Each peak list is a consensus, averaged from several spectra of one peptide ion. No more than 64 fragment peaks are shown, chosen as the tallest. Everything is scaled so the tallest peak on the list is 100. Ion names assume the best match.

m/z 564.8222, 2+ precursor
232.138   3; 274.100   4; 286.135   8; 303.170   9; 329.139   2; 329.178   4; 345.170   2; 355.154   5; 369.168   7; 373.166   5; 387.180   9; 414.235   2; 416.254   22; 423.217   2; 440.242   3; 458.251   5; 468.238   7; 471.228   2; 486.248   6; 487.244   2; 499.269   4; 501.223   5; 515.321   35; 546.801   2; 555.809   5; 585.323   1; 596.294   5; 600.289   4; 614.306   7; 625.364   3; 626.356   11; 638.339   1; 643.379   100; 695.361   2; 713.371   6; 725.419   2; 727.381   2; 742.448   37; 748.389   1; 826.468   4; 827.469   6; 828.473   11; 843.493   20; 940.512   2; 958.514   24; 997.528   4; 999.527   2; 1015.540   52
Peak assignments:
| m/z | ion |
|---|---|
| 232.138 | y2 |
| 303.170 | y3 |
| 416.254 | y4 |
| 515.321 | y5 |
| 643.379 | y6 |
| 742.448 | y7 |
| 843.493 | y8 |
| 958.514 | y9 |
| 1015.540 | y10 |
| 286.135 | b3 |
| 387.180 | b4 |
| 486.248 | b5 |
| 614.306 | b6 |
| 713.371 | b7 |
| 626.356 | y6-NH3 |
| 725.419 | y7-NH3 |
| 940.512 | y9-H2O |
| 997.528 | y10-H2O |
| 499.269 | y10-H2O++ |
| 369.168 | b4-H2O |
| 468.238 | b5-H2O |
| 596.294 | b6-H2O |
| 695.361 | b7-H2O |
| 458.251 | a5 |
| 555.809 | parent-H2O++ |
| 274.100 | int GDT |
| 329.178 | int TVQ |
| 373.166 | int GDTV |
| 487.244 | b5 isotope |
Match: IGDTVQVIAGR
Confidence: high, 99%
Competing matches: n/a
PTMs: none
Molecular formula: C48H85N15O16
Cleavages seen: 9 of 10
Order not fixed by the main ion series: G10-R11

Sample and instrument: The sample material stems from Zea mays. Tandem mass spectra were obtained by CID.